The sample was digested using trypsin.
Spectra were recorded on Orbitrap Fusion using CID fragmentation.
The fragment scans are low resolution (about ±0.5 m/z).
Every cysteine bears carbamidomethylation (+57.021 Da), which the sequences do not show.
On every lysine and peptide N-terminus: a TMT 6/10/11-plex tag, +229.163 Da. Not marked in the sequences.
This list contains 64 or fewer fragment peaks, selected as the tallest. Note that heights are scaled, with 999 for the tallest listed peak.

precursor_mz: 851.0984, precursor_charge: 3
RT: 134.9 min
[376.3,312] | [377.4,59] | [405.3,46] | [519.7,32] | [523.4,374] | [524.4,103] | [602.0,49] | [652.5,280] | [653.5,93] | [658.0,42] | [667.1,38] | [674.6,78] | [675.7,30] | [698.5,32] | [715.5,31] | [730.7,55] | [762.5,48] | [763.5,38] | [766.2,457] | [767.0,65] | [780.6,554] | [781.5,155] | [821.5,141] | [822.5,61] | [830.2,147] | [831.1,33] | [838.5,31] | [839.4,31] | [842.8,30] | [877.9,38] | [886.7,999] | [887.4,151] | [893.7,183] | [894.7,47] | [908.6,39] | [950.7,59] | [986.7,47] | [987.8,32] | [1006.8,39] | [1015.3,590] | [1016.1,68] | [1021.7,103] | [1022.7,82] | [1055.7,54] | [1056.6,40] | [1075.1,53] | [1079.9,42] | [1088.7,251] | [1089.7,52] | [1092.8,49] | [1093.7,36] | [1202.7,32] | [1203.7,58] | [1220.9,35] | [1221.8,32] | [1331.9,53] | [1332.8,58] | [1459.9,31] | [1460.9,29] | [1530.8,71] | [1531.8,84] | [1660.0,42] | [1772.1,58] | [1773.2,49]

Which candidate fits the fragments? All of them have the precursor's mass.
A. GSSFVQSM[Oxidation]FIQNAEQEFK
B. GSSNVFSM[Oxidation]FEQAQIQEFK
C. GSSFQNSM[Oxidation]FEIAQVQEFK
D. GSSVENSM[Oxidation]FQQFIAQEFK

The answer is B, GSSNVFSM[Oxidation]FEQAQIQEFK. Totals of matched b and y ions: 6 for A, 18 for B, 7 for C and 7 for D.

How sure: almost certain, 99%
Marked peaks:
mz,ion
376.3,y1
523.4,y2
652.5,y3
780.6,y4
893.7,y5
1021.7,y6
1092.8,y7
1220.9,y8
674.6,b5
821.5,b6
908.6,b7
1055.7,b8
1202.7,b9
1459.9,b11
1530.8,b12
766.2,b12++
830.2,b13++
886.7,b14++
950.7,b15++
1015.3,b16++
1088.7,b17++
762.5,y4-H2O
1203.7,y8-NH3
377.4,y1 iso1
524.4,y2 iso1
653.5,y3 iso1
781.5,y4 iso1
894.7,y5 iso1
1022.7,y6 iso1
1056.6,b8 iso1
1093.7,y7 iso1
1221.8,y8 iso1
1460.9,b11 iso1
1531.8,b12 iso1